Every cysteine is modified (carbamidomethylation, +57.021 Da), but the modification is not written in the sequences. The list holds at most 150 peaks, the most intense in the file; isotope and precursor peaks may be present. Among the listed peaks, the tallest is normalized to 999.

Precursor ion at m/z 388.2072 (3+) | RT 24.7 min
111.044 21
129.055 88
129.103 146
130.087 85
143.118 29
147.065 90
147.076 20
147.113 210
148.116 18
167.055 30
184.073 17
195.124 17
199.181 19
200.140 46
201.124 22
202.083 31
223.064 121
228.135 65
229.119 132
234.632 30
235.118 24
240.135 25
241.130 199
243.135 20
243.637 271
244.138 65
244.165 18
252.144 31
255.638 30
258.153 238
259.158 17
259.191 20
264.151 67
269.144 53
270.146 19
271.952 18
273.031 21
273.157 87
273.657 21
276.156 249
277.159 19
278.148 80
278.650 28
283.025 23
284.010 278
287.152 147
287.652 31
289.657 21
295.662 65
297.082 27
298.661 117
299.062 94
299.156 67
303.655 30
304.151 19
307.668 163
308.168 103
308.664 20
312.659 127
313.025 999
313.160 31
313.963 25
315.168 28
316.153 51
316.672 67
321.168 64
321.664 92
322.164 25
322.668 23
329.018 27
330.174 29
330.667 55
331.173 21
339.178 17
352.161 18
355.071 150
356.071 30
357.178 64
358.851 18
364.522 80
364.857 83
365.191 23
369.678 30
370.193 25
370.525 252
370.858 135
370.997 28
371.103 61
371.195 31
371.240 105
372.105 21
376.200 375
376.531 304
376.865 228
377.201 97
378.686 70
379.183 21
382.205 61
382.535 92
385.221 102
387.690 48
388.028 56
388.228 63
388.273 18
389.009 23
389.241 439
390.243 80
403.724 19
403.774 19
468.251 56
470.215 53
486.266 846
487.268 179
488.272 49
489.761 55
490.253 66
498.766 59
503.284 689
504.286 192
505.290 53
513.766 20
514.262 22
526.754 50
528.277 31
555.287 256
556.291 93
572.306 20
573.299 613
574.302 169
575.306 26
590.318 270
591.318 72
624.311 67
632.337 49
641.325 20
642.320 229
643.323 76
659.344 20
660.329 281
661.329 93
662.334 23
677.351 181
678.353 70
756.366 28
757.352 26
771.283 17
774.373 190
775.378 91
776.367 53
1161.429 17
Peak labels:
y1 +K	147.113
y2 +E	276.156
y3^2 +L	195.124
y4 +N	503.284
y4^2	252.144
y5 +S	590.318
y5^2	295.662
y6 +S	677.351
y6^2	339.178
b2 +TR	258.153
b3 +L	371.240
b4 +D	486.266
b4^2	243.637
b5 +S	573.299
b5^2	287.152
b6 +S	660.329
b6^2	330.667
b7 +N	774.373
y1-18	129.103
y1-17	130.087
y4-18^2	243.135
y5-18	572.306
y6-18	659.344
y6-18^2	330.174
b2-17	241.130
b4-18	468.251
b4-18^2	234.632
b5-18	555.287
b5-18^2	278.148
b6-18	642.320
b6-18^2	321.664
b7-18	756.366
b7-17	757.352
b7-18^2	378.686
a6	632.337
parent-18^3	382.205
parent-17^3	382.535
internal SN-18	184.073
internal NL-28	200.140
internal LD-28	201.124
internal SN	202.083
internal NL	228.135
internal LD	229.119
internal SNL	315.168
internal LDS	316.153
internal NLE	357.178
internal RLD	385.221
y1+i	148.116
b4^2+i	244.138
b2+i	259.158
y2+i	277.159
b5-18^2+i	278.650
b5^2+i	287.652
b6-18^2+i	322.164
b4+i	487.268
b4+2i	488.272
y4+i	504.286
y4+2i	505.290
b5-18+i	556.291
b5+i	574.302
b5+2i	575.306
y5+i	591.318
b6-18+i	643.323
b6+i	661.329
b6+2i	662.334
y6+i	678.353
b7+i	775.378
Peptide: TRLDSSNLEK
Reliability: very strong
Chemical formula: C47H83N15O19
Calculated mass: 1161.5990 Da
Intensity explained: 55%
Protein: Serine/threonine-protein kinase SIK1 (SIK1, P57059)
Residues: 61-70
Protein's organism: Homo sapiens
Residues the ladder does not order: T1-R2

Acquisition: Organism(s): Homo sapiens. Protein digestion was performed with trypsin. Frag. method: HCD.